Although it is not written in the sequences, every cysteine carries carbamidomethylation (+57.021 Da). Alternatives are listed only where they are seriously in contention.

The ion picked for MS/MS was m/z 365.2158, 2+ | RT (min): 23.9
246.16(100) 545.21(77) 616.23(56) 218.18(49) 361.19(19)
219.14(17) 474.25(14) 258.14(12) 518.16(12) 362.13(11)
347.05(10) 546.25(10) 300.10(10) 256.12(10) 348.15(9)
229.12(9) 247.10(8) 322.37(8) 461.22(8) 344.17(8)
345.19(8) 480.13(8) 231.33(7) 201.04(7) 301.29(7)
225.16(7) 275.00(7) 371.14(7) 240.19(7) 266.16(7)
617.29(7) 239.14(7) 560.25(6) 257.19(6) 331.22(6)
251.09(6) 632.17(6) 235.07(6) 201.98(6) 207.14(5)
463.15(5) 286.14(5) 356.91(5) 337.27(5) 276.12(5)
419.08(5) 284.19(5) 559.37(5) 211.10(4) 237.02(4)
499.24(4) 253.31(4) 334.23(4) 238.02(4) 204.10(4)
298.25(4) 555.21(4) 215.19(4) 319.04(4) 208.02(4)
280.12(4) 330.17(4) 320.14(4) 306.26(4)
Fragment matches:
229.12 → y2-NH3
246.16 → y2
256.12 → b3
344.17 → y3-NH3
361.19 → y3
474.25 → y4
545.21 → y5
546.25 → y5 13C
555.21 → b6
616.23 → y6
617.29 → y6 13C
First choice: LAALDAR
Conf.: 0.99
Modifications: none; Formula: C31H56N10O10; Matched intensity: 45%; Cleavages seen: 6 of 6; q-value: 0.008; Source protein: UDP-glucose 6-dehydrogenase YwqF (ywqF, P96718); Order taken from the database: none

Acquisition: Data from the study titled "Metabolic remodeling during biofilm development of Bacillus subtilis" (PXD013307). The material is from Bacillus subtilis subsp. subtilis NCIB 3610 = ATCC 6051 = DSM 10. Sample conditions: strain: NCIB 3610; material: pellicle biofilm cells; time: 28 h. Cleavage enzyme: trypsin. Fragmentation method: HCD. Expect fragment mass errors of up to 0.5 m/z.